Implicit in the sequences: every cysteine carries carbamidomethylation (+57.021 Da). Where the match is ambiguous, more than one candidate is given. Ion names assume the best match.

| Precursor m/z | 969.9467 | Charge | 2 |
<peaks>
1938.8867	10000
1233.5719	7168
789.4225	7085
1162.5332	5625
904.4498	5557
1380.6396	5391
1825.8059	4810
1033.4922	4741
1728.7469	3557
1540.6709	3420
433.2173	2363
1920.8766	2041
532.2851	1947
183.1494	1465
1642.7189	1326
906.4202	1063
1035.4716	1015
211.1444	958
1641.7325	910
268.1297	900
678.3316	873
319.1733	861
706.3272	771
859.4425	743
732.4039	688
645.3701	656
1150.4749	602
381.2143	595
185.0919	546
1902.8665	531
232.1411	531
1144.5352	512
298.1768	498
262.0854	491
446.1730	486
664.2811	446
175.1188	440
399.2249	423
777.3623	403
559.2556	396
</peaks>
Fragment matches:
* 175.1188 = y1
* 232.1411 = y2
* 319.1733 = y3
* 433.2173 = y4
* 532.2851 = y5
* 645.3701 = y6
* 732.4039 = y7
* 789.4225 = y8
* 904.4498 = y9
* 1033.4922 = y10
* 1162.5332 = y11
* 1233.5719 = y12
* 1380.6396 = y13
* 1540.6709 = y14
* 1641.7325 = y15
* 1728.7469 = y16
* 1825.8059 = y17
* 211.1444 = b2
* 298.1768 = b3
* 399.2249 = b4
* 559.2556 = b5
* 706.3272 = b6
* 777.3623 = b7
* 1150.4749 = b10
* 1144.5352 = y11-H2O
* 381.2143 = b4-H2O
* 183.1494 = a2
* 678.3316 = a6
* 1938.8867 = parent
* 185.0919 = internal PS
* 262.0854 = internal TC
* 446.1730 = internal PSTC
* 664.2811 = internal PSTCFA
Putative peptide: LPSTCFAEEN(deam)GSIVNSGR
Probability: 0.99
Modified residues: deamidation on N10 | Formula: C80H127N23O31S | Intensity explained: 91% | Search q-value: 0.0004 | Order not fixed by the main ion series: none

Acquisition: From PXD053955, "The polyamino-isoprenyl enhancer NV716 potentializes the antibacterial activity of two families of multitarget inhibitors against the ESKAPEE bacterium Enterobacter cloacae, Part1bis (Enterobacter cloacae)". In terms of species, the sample is from Enterobacter cloacae. The digesting enzyme was trypsin. The experiment used Q Exactive Plus as its mass spectrometer. Peaks come from MaxQuant's processed lists, in which most multiply charged fragments are given as 1+.